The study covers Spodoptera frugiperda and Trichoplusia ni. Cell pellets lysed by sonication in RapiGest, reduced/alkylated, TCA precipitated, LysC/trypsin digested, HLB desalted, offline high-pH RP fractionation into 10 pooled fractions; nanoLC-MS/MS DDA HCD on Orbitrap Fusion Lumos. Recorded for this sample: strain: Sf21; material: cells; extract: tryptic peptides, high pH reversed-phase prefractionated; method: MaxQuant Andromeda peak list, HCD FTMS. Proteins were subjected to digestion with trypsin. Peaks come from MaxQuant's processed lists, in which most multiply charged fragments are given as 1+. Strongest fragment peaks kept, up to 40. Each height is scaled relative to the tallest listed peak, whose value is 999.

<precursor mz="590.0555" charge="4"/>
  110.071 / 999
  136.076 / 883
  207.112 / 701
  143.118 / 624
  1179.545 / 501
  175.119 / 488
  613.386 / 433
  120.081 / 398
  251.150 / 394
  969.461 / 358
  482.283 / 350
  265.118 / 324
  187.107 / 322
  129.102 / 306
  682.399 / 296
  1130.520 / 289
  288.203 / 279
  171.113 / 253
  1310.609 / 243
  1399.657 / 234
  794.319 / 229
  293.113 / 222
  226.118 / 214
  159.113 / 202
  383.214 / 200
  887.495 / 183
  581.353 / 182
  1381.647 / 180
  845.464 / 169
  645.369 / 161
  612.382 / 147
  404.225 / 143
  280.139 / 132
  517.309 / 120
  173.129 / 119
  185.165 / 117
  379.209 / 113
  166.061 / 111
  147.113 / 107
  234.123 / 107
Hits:
- LHQAPTHTEDPTALYTVVAHR, probability 99%
Mods: none; Mass error: +0.2 ppm; Source protein: Protein 60A (LOC126910825, A0A2H1WH31); Residues: 160-180; Species: Spodoptera frugiperda; Neutral mass: 2356.193 Da
Marked peaks:
imm(H) 110.07
imm(Y) 136.08
int VA-28 143.12
int VA 171.11
y1 175.12
b2 251.15
int YT 265.12
b3 379.21
y3 383.21
y4 482.28
y5 581.35
y6 682.40
y7 845.46
b10 1130.52
b12-18 1310.61
b13-18 1381.65
b13 1399.66